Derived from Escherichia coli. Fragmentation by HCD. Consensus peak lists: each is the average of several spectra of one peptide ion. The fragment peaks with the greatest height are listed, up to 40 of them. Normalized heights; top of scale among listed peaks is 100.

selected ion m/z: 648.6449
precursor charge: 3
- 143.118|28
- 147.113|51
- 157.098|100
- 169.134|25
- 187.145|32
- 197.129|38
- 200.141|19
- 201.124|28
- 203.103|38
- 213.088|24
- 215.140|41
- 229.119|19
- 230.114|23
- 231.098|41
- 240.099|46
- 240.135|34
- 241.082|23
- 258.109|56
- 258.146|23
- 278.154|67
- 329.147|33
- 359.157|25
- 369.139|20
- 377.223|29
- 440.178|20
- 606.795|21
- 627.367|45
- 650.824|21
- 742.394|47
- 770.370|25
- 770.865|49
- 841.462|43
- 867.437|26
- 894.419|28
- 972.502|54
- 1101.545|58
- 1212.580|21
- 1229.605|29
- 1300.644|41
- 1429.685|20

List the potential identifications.
[+43.0058]-ITEQEAQEMVDHLVMK
How sure: almost certain, 99%

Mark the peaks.
147.113 → y1
278.154 → y2
377.223 → y3
627.367 → y5
742.394 → y6
841.462 → y7
972.502 → y8
1101.545 → y9
1229.605 → y10
1300.644 → y11
650.824 → y11++
1429.685 → y12
894.419 → y15++
157.098 → b1
258.146 → b2
1212.580 → y10-NH3
606.795 → y10-NH3++
770.370 → y13-H2O++
770.865 → y13-NH3++
240.135 → b2-H2O
203.103 → int. TE-CO
213.088 → int. TE-H2O
230.114 → int. EQ-CO
231.098 → int. TE
240.099 → int. EQ-H2O
258.109 → int. EQ
329.147 → int. QEA
359.157 → int. TEQ